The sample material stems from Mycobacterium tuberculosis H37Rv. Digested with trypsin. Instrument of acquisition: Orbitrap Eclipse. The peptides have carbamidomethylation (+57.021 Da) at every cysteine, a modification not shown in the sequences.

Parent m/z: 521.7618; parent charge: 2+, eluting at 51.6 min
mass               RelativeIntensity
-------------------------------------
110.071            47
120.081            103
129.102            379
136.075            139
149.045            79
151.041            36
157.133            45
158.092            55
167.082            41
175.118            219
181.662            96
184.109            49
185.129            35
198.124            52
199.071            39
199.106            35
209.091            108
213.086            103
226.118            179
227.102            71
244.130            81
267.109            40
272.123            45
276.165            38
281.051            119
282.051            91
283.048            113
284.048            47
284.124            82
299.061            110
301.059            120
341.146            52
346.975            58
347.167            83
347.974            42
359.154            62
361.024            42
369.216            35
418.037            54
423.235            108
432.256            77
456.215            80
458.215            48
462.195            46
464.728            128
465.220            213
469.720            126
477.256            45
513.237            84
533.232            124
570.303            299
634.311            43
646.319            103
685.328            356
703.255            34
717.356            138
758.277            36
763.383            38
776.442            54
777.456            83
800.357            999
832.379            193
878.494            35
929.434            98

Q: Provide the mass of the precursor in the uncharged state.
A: M = (m/z − 1.00728) × 2 = 1041.509 Da.

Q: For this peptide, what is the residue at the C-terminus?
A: That is arginine (R).

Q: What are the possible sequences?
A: LPDALADGDR
Est. probability: 99%

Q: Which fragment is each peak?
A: 158.092: y1-NH3+, 175.118: y1+, 347.167: y3+, 456.215: y9-H2O++, 462.195: y4+, 465.220: y9++, 533.232: y5+, 646.319: y6+, 717.356: y7+, 832.379: y8+, 929.434: y9+

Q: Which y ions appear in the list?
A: y1, y3, y4, y5, y6, y7, y8 and y9.

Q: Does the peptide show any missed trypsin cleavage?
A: No missed sites.

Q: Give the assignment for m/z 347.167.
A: The ion y3+ accounts for m/z 347.167: the last 3 residues (GDR), charge 1+.